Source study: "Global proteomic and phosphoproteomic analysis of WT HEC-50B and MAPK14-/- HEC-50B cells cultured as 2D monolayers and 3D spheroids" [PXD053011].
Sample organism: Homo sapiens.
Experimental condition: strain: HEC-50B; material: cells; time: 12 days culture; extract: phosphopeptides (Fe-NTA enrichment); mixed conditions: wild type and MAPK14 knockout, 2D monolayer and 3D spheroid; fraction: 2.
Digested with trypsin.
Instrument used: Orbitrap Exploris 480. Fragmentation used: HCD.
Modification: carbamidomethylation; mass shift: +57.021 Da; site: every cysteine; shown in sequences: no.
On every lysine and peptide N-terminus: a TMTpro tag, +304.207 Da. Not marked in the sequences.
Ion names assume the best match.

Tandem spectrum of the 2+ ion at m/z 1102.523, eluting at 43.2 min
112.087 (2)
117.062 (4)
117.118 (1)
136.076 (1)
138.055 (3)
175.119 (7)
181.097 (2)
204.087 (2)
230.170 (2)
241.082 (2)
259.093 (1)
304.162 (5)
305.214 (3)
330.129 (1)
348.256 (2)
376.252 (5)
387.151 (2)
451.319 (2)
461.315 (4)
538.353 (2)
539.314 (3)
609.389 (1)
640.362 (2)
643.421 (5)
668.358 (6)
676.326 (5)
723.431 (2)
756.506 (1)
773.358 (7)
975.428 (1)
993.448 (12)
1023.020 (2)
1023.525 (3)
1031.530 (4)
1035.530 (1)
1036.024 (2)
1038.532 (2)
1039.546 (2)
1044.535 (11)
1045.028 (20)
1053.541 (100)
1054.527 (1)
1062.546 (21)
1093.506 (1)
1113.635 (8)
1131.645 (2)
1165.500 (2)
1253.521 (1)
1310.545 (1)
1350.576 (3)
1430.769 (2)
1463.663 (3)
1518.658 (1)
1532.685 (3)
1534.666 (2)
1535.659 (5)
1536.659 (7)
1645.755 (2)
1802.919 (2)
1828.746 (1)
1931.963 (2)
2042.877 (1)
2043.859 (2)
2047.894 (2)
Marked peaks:
mz,ion
112.087,immonium R-NH3
175.119,y1+
241.082,internal-EE-H2O
259.093,internal-EE
304.162,y2+
305.214,intact tag
461.315,b1+
643.421,b3-H3PO4+
676.326,y6+
756.506,b4-H3PO4+
993.448,y9+
1053.541,prec-H3PO4++
1113.635,b8-H3PO4+
1165.500,y11+
1350.576,y13+
1463.663,y14+
1532.685,y15-H3PO4+
1645.755,y16-H3PO4+
1802.919,b15-H3PO4+
1931.963,b16-H3PO4+
Potential peptides:
- RLS(+79.97)LGQGDSTEAATEER, probability 90%
Mods: phosphorylation on S3 | Molecular formula: C80[13C]7H148N25[15N]2O37P | Calculated monoisotopic mass: 2203.0443 Da | Stretches of unproven order: L2-S3, G5-Q6, G7-D8, S9-E11, A12-E15